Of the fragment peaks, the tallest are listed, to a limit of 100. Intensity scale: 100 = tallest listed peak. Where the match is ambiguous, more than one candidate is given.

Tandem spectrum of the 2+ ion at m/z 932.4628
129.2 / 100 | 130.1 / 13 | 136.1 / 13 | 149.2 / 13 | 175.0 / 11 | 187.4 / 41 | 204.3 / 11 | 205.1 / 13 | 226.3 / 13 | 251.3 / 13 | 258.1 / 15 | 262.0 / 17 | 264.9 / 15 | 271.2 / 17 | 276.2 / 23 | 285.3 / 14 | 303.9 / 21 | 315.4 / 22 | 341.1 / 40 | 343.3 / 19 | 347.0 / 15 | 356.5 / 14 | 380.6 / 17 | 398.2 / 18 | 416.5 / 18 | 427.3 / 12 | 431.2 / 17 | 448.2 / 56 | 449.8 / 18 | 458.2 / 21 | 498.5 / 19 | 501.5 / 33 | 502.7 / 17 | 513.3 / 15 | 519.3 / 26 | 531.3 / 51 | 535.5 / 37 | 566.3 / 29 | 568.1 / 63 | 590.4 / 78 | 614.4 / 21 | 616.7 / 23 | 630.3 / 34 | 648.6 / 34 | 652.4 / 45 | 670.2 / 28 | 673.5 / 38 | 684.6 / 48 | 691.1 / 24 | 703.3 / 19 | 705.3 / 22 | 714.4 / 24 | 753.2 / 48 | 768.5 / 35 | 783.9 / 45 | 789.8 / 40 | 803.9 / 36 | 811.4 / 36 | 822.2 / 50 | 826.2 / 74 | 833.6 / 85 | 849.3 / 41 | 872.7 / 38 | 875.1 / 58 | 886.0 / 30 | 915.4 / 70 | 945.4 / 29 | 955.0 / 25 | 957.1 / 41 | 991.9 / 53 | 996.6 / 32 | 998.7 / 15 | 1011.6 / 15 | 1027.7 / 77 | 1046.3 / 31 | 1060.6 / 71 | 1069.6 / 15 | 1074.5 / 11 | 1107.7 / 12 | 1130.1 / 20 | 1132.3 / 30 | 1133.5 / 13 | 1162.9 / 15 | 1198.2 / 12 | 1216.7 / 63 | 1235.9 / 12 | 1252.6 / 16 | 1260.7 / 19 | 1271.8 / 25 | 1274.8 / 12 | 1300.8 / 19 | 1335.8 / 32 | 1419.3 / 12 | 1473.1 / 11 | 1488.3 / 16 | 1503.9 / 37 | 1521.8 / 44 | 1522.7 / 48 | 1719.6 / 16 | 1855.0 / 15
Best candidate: TLKGETTT[Formyl]EAVDAATAEK (more likely than not, 75%); or TLKGETT[Formyl]TEAVDAATAEK (less likely, 5%)
Precursor neutral mass: 1862.911 Da
Fragment assignments (first sequence): 276.2 = y2 +EK | 347.0 = y3 +A | 448.2 = y4 +T | 519.3 = y5 +A | 590.4 = y6 +A | 705.3 = y7 +D | 1335.8 = y13 | 1521.8 = y15 +GE | 343.3 = b3 +TLK | 630.3 = b6 +GET | 1060.6 = b10 | 1274.8 = b12 +VD | 673.5 = b13^2 +A | 129.2 = y1-H2O | 431.2 = y4-NH3 | 714.4 = b7-NH3 | 187.4 = a2 | 315.4 = a3 | 703.3 = a7 | 1522.7 = y15 isotope

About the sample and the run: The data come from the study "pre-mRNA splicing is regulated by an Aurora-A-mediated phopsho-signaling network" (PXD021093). The origin of the sample is Homo sapiens. Affinity purification–mass spectrometry was used to find proteins associated with the Aurora-A kinase in mitotically arrested human osteosarcoma cells. GFP-Aurora-A pull-downs from stably expressing U2OS cells were compared with anti-GFP pull-downs from wild-type U2OS cells as a control for non-specific binding, in biological triplicates injected in two fractions. Digest: trypsin. Instrument | Orbitrap Fusion. Fragment tolerance: 0.5 m/z.